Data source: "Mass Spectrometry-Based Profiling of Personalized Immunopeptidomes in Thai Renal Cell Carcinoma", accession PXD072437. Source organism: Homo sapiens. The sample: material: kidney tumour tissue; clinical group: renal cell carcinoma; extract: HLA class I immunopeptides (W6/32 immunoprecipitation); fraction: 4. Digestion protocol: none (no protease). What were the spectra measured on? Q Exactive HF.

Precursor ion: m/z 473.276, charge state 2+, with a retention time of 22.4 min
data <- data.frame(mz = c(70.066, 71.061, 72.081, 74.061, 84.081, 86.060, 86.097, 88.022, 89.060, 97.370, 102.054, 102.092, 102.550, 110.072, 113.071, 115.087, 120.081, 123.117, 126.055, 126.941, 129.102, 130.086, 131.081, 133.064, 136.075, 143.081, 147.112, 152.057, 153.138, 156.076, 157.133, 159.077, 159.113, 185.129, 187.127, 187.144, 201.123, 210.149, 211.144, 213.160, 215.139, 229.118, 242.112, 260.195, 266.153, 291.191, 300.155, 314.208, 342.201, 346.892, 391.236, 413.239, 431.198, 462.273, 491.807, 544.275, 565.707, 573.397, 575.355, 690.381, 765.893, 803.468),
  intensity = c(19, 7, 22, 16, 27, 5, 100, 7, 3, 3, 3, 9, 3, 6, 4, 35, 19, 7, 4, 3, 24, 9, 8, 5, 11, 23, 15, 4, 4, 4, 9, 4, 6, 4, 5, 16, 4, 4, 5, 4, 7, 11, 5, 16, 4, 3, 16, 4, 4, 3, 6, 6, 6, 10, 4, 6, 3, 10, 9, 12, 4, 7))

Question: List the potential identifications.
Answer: AALDIAMIK
Estimated confidence: high, 99%

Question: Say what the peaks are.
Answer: imm K-NH3 at 84.08 | imm L/I at 86.10 | a2 at 115.09 | y1-H2O at 129.10 | y1-NH3 at 130.09 | b2 at 143.08 | y1 at 147.11 | y2 at 260.20 | internal-ALD at 300.16 | internal-LDI at 342.20 | y3 at 391.24 | internal-ALDI at 413.24 | internal-DIAM at 431.20 | y4 at 462.27 | y5 at 575.36 | y6 at 690.38 | y7 at 803.47

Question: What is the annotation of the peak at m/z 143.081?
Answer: m/z 143.081 is labelled b2, which refers to the first 2 residues (AA), charge 1+.

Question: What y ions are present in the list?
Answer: y1, y2, y3, y4, y5, y6 and y7.

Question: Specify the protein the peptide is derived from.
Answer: Acyl-CoA dehydrogenase family member 10 (ACAD10, Q6JQN1), residues 989 to 997.